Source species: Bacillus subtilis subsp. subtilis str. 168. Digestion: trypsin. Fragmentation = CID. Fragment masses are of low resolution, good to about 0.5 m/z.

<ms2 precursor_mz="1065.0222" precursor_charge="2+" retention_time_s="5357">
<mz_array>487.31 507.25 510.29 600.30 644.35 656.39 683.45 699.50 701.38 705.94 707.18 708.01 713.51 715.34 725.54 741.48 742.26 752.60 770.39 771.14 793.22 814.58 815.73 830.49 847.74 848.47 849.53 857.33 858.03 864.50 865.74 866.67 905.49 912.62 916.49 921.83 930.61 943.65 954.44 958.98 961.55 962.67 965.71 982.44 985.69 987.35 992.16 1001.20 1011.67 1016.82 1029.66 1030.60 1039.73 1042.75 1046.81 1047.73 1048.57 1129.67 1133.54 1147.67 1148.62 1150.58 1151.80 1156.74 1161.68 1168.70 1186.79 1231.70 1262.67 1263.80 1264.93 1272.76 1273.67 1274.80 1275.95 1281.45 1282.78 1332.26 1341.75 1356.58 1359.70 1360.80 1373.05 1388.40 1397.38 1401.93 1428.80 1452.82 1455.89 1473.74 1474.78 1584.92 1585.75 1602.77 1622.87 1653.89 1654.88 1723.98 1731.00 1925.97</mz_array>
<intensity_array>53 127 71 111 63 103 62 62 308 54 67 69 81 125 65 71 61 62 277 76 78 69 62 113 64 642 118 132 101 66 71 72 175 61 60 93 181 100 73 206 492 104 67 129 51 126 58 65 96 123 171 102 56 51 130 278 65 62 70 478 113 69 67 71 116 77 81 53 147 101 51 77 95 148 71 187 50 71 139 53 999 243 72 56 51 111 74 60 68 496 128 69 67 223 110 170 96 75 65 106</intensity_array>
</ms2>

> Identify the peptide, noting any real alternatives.
GVIEQENPDSVIFGHTAMGK, probability 0.99

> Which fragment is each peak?
507.25 -> y5+, 644.35 -> y6+, 701.38 -> y7+, 848.47 -> y8+, 961.55 -> y9+, 1147.67 -> y11+, 1262.67 -> y12+, 1359.70 -> y13+, 1473.74 -> y14+, 1602.77 -> y15+, 930.61 -> y17++, 656.39 -> b6+, 770.39 -> b7+, 982.44 -> b9+, 1168.70 -> b11+, 1428.80 -> b13+, 1622.87 -> b15+, 1723.98 -> b16+, 1925.97 -> b18+, 683.45 -> y7-H2O+, 830.49 -> y8-H2O+, 1129.67 -> y11-H2O+, 1341.75 -> y13-H2O+, 1584.92 -> y15-H2O+, 510.29 -> b5-NH3+, 1150.58 -> b11-H2O+, 954.44 -> a9+, 962.67 -> y9+ iso1, 1148.62 -> y11+ iso1, 1263.80 -> y12+ iso1, 1360.80 -> y13+ iso1, 1474.78 -> y14+ iso1

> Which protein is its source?
Electron transfer flavoprotein subunit alpha (etfA, P94551), residues 82 to 101.

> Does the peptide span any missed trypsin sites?
None were missed.

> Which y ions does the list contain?
y5, y6, y7, y8, y9, y11, y12, y13, y14, y15 and y17.